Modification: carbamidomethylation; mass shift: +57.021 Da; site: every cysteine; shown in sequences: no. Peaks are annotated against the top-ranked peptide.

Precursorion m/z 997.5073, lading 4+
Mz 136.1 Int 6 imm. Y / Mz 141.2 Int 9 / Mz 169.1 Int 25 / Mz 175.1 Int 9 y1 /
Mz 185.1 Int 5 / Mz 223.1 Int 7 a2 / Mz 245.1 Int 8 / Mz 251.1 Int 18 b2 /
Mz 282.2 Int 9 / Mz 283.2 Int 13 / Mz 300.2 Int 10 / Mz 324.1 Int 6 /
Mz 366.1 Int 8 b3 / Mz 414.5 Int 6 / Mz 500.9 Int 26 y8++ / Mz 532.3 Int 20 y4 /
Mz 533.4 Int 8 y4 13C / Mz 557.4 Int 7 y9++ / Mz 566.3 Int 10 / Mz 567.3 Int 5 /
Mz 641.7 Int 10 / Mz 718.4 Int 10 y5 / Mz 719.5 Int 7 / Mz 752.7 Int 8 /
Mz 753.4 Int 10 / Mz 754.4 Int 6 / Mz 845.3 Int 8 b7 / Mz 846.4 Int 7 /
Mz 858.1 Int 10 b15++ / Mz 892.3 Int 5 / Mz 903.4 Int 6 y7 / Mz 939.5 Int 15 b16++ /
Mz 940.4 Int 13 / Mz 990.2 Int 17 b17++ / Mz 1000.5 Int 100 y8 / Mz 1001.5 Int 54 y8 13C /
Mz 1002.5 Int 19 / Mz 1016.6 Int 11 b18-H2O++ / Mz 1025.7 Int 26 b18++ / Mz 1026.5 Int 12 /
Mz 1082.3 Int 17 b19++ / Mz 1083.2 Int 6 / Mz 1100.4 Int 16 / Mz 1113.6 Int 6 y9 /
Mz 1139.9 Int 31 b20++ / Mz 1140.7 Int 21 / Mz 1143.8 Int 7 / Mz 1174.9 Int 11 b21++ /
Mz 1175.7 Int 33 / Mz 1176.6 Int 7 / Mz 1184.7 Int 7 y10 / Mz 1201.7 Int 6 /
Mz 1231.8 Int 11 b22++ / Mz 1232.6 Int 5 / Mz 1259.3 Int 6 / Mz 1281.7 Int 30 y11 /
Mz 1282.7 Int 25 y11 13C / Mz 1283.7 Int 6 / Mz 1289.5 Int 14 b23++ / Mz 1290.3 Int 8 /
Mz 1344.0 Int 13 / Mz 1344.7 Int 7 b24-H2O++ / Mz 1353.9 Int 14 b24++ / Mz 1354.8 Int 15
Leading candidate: HLDSQTYEGFAVRPLYTALDALDEPALPGQWPFIR (prob. 99%)
Formula: C185H272N46O53 | Calculated monoisotopic mass: 3986.0003 Da | Share of listed intensity explained: 60% | Bond coverage: 20 of 34 | Protein's organism: Mycolicibacterium smegmatis | Precursor neutral mass: 3986.000 Da | Stretches of unproven order: H1-L2, S4-Y7, E8-L15, G29-Q30, P32-I34

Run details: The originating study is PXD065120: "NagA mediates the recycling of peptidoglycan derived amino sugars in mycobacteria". Sample: Mycolicibacterium smegmatis. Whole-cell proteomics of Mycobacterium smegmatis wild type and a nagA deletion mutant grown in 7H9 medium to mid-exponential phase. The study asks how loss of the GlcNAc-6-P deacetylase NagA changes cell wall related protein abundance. The enzyme used for digestion was trypsin. Acquisition was done on Orbitrap Fusion. The fragment scans are low resolution (about ±0.5 m/z).